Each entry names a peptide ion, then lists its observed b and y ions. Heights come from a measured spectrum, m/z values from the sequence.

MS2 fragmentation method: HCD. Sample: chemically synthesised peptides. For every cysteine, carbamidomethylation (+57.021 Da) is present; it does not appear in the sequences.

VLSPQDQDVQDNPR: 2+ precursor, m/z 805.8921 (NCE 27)
{213.160, 9} (b2)
{272.172, 7} (y2)
{300.192, 5} (b3)
{386.215, 7} (y3)
{501.242, 5} (y4)
{607.773, 2} (y10(2+))
{629.300, 10} (y5)
{656.300, 100} (y11(2+))
{699.816, 48} (y12(2+))
{728.369, 5} (y6)
{756.358, 2} (y13(2+))
{843.396, 9} (y7)
{971.454, 6} (y8)
{1086.481, 10} (y9)
{1214.540, 4} (y10)
{1311.592, 14} (y11)
{1398.624, 7} (y12)

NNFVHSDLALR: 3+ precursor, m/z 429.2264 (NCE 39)
{144.605, 1} (y2(2+))
{175.119, 75} (y1)
{180.124, 2} (y3(2+))
{229.093, 8} (b2)
{236.666, 1} (y4(2+))
{288.203, 71} (y2)
{359.240, 100} (y3)
{376.162, 4} (b3)
{406.225, 52} (y7(2+))
{455.759, 4} (y8(2+))
{472.324, 73} (y4)
{529.293, 1} (y9(2+))
{587.351, 27} (y5)
{674.383, 88} (y6)
{811.442, 28} (y7)
{910.510, 4} (y8)

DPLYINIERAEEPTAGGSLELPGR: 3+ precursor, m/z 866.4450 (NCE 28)
{175.119, 21} (y1)
{213.087, 15} (b2)
{326.171, 66} (b3)
{329.193, 23} (y3)
{442.277, 15} (y4)
{489.234, 42} (b4)
{529.285, 4} (y11(2+))
{571.320, 15} (y5)
{577.812, 59} (y12(2+))
{593.317, 6} (b10(2+))
{602.318, 22} (b5)
{642.333, 3} (y13(2+))
{657.838, 11} (b11(2+))
{684.404, 10} (y6)
{722.359, 16} (b12(2+))
{770.886, 6} (b13(2+))
{820.424, 11} (y16(2+))
{821.410, 6} (b14(2+))
{828.457, 24} (y8)
{829.445, 16} (b7)
{856.928, 17} (b15(2+))
{884.945, 22} (y17(2+))
{885.479, 61} (y9)
{941.487, 19} (y18(2+))
{956.516, 25} (y10)
{998.508, 77} (y19(2+))
{1055.050, 100} (y20(2+))
{1057.564, 11} (y11)
{1136.582, 83} (y21(2+))
{1154.616, 36} (y12)
{1193.124, 17} (y22(2+))
{1314.669, 6} (b11)
{1443.711, 16} (b12)

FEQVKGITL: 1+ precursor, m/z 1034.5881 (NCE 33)
{233.150, 2} (y2)
{277.118, 19} (b2)
{405.177, 100} (b3)
{504.245, 31} (b4)
{531.350, 45} (y5)
{630.419, 10} (y6)
{632.340, 7} (b5)
{689.362, 43} (b6)
{758.477, 4} (y7)
{802.446, 36} (b7)
{903.493, 8} (b8)

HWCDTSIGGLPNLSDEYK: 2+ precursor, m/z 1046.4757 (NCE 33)
{147.113, 6} (y1)
{310.176, 25} (y2)
{324.146, 79} (b2)
{439.219, 8} (y3)
{484.176, 4} (b3)
{554.246, 13} (y4)
{599.203, 17} (b4)
{641.278, 26} (y5)
{700.251, 7} (b5)
{754.362, 12} (y6)
{787.283, 13} (b6)
{900.367, 18} (b7)
{957.388, 5} (b8)
{965.457, 100} (y8)
{1078.542, 7} (y9)
{1127.494, 50} (b10)
{1135.563, 14} (y10)
{1192.584, 37} (y11)
{1305.668, 5} (y12)

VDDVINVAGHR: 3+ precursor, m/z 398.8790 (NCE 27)
{156.593, 1} (y2(2+))
{175.119, 16} (y1)
{185.103, 2} (y3(2+))
{215.103, 34} (b2)
{220.622, 6} (y4(2+))
{270.156, 3} (y5(2+))
{312.178, 6} (y2)
{327.178, 3} (y6(2+))
{330.130, 60} (b3)
{369.199, 54} (y3)
{383.720, 19} (y7(2+))
{429.198, 16} (b4)
{433.254, 7} (y8(2+))
{440.236, 100} (y4)
{490.767, 10} (y9(2+))
{539.305, 35} (y5)
{542.282, 6} (b5)
{548.281, 21} (y10(2+))
{653.348, 87} (y6)
{656.325, 12} (b6)
{755.393, 2} (b7)
{766.432, 45} (y7)
{865.500, 3} (y8)

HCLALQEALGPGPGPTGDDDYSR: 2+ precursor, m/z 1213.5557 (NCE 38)
{175.119, 28} (y1)
{298.097, 100} (b2)
{411.181, 43} (b3)
{425.214, 81} (y3)
{482.218, 78} (b4)
{540.241, 63} (y4)
{595.302, 32} (b5)
{655.268, 35} (y5)
{852.403, 23} (b7)
{923.440, 20} (b8)
{1036.524, 16} (b9)
{1179.491, 17} (y11)
{1236.513, 15} (y12)
{1333.566, 35} (y13)
{1390.587, 32} (y14)
{1574.708, 17} (y16)